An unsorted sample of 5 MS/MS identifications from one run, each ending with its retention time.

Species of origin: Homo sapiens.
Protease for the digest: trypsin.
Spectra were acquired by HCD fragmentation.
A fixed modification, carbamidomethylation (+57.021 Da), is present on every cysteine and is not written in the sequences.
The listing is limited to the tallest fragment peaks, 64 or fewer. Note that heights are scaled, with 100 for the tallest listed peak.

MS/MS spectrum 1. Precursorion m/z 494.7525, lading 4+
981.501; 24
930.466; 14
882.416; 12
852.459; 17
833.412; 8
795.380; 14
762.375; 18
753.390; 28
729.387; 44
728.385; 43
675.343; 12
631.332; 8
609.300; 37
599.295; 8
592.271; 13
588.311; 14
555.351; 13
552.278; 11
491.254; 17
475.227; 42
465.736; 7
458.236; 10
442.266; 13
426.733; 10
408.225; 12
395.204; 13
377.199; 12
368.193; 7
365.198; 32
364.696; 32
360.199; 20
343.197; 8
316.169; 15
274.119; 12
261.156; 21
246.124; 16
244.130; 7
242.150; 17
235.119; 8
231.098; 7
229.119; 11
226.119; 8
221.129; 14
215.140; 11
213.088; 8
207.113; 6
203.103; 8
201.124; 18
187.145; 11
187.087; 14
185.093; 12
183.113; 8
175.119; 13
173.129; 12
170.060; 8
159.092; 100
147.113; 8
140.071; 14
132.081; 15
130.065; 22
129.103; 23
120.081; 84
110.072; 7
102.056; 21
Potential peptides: {"KHVSATEVELSWNSFNK": "99%"}
What each peak is: 147.113 = y1, 261.156 = y2, 408.225 = y3, 609.300 = y5, 795.380 = y6, 882.416 = y7, 753.390 = b7, 377.199 = b7++, 852.459 = b8, 426.733 = b8++, 981.501 = b9, 491.254 = b9++, 129.103 = y1-H2O, 244.130 = y2-NH3, 592.271 = y5-NH3, 368.193 = b7-H2O++, 675.343 = b12-H2O++, 395.204 = int(HVSA), 102.056 = immonium E, 110.072 = immonium H, 120.081 = immonium F, 159.092 = immonium W
Likely co-fragmented peptide: VTLQIPASSLDANR [z=3] - 175.119 = y1, 201.124 = b2, 360.199 = y3, 442.266 = b4, 475.227 = y4, 555.351 = b5, 588.311 = y5, 762.375 = y7, 833.412 = y8, 930.466 = y9
Recorded at 59.2 min

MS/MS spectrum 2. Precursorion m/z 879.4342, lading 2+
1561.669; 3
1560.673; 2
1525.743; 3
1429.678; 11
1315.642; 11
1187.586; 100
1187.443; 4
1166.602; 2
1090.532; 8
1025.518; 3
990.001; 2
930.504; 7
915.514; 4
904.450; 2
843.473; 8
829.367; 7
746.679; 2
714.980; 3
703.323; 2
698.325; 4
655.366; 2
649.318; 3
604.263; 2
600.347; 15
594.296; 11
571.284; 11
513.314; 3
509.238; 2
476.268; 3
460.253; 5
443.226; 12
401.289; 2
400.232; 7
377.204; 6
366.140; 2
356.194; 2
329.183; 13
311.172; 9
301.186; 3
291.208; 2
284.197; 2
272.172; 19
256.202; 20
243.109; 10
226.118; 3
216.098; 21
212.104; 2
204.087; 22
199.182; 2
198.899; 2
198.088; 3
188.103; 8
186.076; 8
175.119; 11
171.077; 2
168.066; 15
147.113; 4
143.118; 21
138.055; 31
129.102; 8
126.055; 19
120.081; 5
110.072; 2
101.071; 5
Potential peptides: {"NTLNQPCSGSVSLQPR": "99%"}
What each peak is: 175.119 = y1, 272.172 = y2, 400.232 = y3, 513.314 = y4, 600.347 = y5, 843.473 = y8, 930.504 = y9, 1090.532 = y10, 1187.586 = y11, 594.296 = y11++, 1315.642 = y12, 1429.678 = y13, 216.098 = b2, 329.183 = b3, 443.226 = b4, 571.284 = b5, 649.318 = y12-H2O++, 1525.743 = y14-NH3, 198.088 = b2-H2O, 311.172 = b3-H2O, 188.103 = a2, 301.186 = a3, 226.118 = int(QP), 243.109 = int(NQ), 356.194 = int(LNQ), 101.071 = immonium Q
Recorded at 41.4 min

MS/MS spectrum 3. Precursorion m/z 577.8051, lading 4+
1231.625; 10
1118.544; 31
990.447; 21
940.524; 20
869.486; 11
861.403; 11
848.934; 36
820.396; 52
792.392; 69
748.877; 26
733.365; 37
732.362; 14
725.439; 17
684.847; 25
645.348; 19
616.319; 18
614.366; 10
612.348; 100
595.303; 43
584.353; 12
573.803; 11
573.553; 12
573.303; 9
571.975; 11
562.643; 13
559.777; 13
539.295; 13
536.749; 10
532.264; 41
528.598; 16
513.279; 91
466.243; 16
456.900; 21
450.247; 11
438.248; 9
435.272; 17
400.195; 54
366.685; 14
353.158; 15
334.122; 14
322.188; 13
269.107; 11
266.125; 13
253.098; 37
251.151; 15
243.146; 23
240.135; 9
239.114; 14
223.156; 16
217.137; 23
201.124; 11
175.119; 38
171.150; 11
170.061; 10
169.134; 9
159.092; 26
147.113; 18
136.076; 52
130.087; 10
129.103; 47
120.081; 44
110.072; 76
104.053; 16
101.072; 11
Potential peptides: {"RQDIVLSGAHIKEEHCIFR": "99%"}
What each peak is: 175.119 = y1, 322.188 = y2, 435.272 = y3, 595.303 = y4, 732.362 = y5, 366.685 = y5++, 861.403 = y6, 990.447 = y7, 1118.544 = y8, 559.777 = y8++, 1231.625 = y9, 616.319 = y9++, 684.847 = y10++, 456.900 = y10+++, 748.877 = y12++, 792.392 = y13++, 528.598 = y13+++, 848.934 = y14++, 400.195 = b3, 513.279 = b4, 612.348 = b5, 725.439 = b6, 869.486 = b8, 940.524 = b9, 539.295 = b10++, 571.975 = b15+++, 584.353 = a5, 573.303 = parent-H2O++++, 573.553 = parent-NH3++++, 201.124 = int(LS), 223.156 = int(HI-CO), 251.151 = int(HI), 266.125 = int(GAH), 353.158 = int(SGAH), 101.072 = immonium Q, 110.072 = immonium H, 120.081 = immonium F, 573.803 = parent-NH3++++ isotope
Recorded at 47.3 min

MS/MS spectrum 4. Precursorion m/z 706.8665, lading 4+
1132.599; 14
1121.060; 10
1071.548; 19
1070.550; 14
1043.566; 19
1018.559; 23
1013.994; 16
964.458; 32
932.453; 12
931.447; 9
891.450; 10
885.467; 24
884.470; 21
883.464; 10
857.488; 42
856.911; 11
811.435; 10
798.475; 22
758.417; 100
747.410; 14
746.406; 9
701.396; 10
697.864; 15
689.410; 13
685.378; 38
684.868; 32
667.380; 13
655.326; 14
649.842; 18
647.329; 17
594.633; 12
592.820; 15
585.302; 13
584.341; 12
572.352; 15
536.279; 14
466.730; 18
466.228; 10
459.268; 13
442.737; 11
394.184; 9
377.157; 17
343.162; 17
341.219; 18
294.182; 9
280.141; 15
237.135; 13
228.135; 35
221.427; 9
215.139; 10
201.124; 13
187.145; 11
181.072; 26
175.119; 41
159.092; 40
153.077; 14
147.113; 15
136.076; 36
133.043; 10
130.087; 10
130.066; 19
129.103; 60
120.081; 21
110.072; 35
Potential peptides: {"KNDIITIVSQKDEHCWVGELNGLR": "99%"}
What each peak is: 175.119 = y1, 459.268 = y4, 572.352 = y5, 701.396 = y6, 758.417 = y7, 857.488 = y8, 1043.566 = y9, 856.911 = y14++, 964.458 = y16++, 1013.994 = y17++, 1121.060 = y19++, 584.341 = b5, 798.475 = b7, 811.435 = b14++, 891.450 = b15++, 594.633 = b15+++, 667.380 = b6-H2O, 187.145 = int(IT-CO), 215.139 = int(IT), 228.135 = int(LN), 343.162 = int(NDI), 110.072 = immonium H, 133.043 = immonium C(cam), 159.092 = immonium W
Recorded at 77.5 min

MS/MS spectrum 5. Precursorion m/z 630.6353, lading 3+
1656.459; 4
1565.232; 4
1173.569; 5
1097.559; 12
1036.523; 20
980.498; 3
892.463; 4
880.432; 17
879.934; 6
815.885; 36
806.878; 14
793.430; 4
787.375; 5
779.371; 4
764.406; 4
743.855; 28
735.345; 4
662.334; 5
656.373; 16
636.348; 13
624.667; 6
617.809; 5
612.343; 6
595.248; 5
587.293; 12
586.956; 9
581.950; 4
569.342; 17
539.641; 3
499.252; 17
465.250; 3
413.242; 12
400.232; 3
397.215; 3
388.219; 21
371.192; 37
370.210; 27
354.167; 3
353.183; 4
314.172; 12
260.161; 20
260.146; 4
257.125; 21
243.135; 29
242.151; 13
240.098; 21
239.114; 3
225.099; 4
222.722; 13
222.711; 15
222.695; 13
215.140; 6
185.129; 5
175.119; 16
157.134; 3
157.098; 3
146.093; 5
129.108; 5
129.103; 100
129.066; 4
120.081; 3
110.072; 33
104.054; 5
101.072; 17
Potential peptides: {"MKGSPSEHGSQQSIFNR": "99%"}
What each peak is: 175.119 = y1, 636.348 = y5, 764.406 = y6, 892.463 = y7, 1036.523 = y9, 1173.569 = y10, 587.293 = y10++, 743.855 = y13++, 787.375 = y14++, 815.885 = y15++, 879.934 = y16++, 586.956 = y16+++, 260.146 = b2, 735.345 = y13-NH3++, 806.878 = y15-H2O++, 370.210 = int(KGSP), 595.248 = int(PSEHGS), 101.072 = immonium Q, 104.054 = immonium M, 110.072 = immonium H, 120.081 = immonium F
Recorded at 33.2 min